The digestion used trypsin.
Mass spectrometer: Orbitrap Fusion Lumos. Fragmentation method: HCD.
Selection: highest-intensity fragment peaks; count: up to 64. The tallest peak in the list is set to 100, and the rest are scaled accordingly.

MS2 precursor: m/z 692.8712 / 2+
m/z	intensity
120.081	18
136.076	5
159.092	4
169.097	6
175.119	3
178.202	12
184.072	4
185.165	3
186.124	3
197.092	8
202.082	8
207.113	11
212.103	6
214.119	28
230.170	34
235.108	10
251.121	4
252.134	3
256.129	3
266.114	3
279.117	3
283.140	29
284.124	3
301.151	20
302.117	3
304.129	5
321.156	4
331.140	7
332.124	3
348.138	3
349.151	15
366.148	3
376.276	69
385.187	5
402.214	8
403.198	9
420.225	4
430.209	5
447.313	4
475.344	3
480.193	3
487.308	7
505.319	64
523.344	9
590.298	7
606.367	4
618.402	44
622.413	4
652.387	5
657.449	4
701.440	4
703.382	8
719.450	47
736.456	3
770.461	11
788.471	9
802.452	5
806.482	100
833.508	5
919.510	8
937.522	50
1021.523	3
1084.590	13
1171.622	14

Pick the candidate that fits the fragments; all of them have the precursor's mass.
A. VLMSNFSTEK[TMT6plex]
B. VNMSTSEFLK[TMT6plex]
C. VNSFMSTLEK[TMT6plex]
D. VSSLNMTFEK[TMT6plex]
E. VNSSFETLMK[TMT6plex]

It is C, VNSFMSTLEK[TMT6plex]. In terms of matched b and y ions, the counts are 3 for A, 3 for B, 10 for C, 3 for D and 5 for E.

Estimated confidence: 99%
Annotation:
376.28: y1
505.32: y2
618.40: y3
719.45: y4
806.48: y5
937.52: y6
1084.59: y7
1171.62: y8
214.12: b2
301.15: b3
487.31: y2-H2O
701.44: y4-H2O
788.47: y5-H2O
919.51: y6-H2O
197.09: b2-NH3
283.14: b3-H2O
284.12: b3-NH3
430.21: b4-H2O
186.12: a2
184.07: internal NS-H2O
202.08: internal NS
207.11: internal SF-CO
235.11: internal SF
251.12: internal FM-CO
279.12: internal FM
331.14: internal NSF-H2O
348.14: internal SFM-H2O
349.15: internal NSF
366.15: internal SFM
480.19: internal NSFM
120.08: imm F
230.17: tag ion